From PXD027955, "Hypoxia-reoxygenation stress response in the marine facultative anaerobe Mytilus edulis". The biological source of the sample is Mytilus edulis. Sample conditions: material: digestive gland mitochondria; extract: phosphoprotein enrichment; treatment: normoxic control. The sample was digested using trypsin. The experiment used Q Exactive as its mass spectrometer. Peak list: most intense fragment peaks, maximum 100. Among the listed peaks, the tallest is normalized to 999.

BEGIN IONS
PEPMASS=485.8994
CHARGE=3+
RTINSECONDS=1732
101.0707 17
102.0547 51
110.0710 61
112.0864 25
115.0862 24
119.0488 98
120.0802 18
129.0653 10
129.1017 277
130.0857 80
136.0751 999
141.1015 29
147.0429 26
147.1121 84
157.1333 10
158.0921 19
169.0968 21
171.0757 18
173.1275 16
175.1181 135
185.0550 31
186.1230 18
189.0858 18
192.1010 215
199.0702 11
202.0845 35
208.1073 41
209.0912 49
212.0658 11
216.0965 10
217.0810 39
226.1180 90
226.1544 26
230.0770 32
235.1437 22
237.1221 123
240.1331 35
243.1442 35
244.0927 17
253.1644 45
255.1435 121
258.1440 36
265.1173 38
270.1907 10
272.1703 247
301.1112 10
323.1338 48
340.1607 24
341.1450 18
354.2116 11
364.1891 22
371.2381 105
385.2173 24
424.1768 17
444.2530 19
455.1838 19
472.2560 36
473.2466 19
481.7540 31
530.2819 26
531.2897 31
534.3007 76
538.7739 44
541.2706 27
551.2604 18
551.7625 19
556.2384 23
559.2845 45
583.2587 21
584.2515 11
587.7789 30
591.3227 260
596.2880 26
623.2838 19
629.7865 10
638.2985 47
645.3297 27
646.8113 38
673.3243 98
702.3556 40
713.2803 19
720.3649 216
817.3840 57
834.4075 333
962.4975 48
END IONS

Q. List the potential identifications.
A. YTN(deam)NKNEGYVPR, 0.95; else YTNN(deam)KNEGYVPR, 0.05
Localization is not certain.

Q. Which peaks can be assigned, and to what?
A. 102.0547: immonium E, 112.0864: immonium R-17, 136.0751: immonium Y, 158.0921: y1-17, 175.1181: y1, 186.1230: y3^2, 189.0858: TN(deam)-28 internal, 199.0702: TN(deam)-18 internal, 216.0965: NE-28 internal, 217.0810: TN(deam) internal, 230.0770: N(deam)N internal, 237.1221: a2, 243.1442: NK internal, 244.0927: NE internal, 255.1435: y2-17, 265.1173: b2, 272.1703: y2, 301.1112: NEG internal, 354.2116: y3-17, 371.2381: y3, 424.1768: b7-18^2, 481.7540: y8^2, 534.3007: y4, 538.7739: y9^2, 584.2515: b10-17^2, 587.7789: y10-17^2, 591.3227: y5, 596.2880: y10^2, 638.2985: y11-17^2, 646.8113: y11^2, 702.3556: y6-18, 720.3649: y6, 817.3840: y7-17, 834.4075: y7, 962.4975: y8

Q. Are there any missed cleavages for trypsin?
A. 1, after K5.

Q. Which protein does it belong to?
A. Tyrosine-protein kinase (MEDL_6393, A0A8S3Q462), residues 110 to 121.